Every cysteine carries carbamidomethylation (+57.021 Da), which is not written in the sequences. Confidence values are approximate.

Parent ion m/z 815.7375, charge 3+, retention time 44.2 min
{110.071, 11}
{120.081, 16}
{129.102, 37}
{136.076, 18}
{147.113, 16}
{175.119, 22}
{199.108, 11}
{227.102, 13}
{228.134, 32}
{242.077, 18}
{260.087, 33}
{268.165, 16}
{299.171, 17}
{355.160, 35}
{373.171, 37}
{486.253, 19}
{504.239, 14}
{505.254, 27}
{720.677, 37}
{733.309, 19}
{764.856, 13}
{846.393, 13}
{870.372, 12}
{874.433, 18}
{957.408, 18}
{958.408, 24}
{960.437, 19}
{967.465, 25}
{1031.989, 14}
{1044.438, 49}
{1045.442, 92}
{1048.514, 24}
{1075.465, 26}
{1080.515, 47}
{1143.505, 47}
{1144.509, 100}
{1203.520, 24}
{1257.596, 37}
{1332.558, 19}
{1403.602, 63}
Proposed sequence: ATLPEADGERQSIM[Oxidation]AIQNEVEK [weak]
Measured neutral mass: 2444.191 Da
Interpreted peaks: 147.113 -> y1, 874.433 -> y15(2+), 967.465 -> y17(2+), 1031.989 -> y18(2+), 1080.515 -> y19(2+), 720.677 -> y19(3+), 129.102 -> y1-18, 486.253 -> y4-18, 1048.514 -> y19-64(2+), 268.165 -> b3-18

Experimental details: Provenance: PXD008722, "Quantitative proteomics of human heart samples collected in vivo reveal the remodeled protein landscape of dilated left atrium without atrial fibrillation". The sample under study is from Homo sapiens. Conditions of this sample: material: right atrium biopsy; clinical group: mitral valve regurgitation; fraction: 9. Protease: trypsin. Tandem mass spectra were obtained on Q Exactive by means of HCD fragmentation.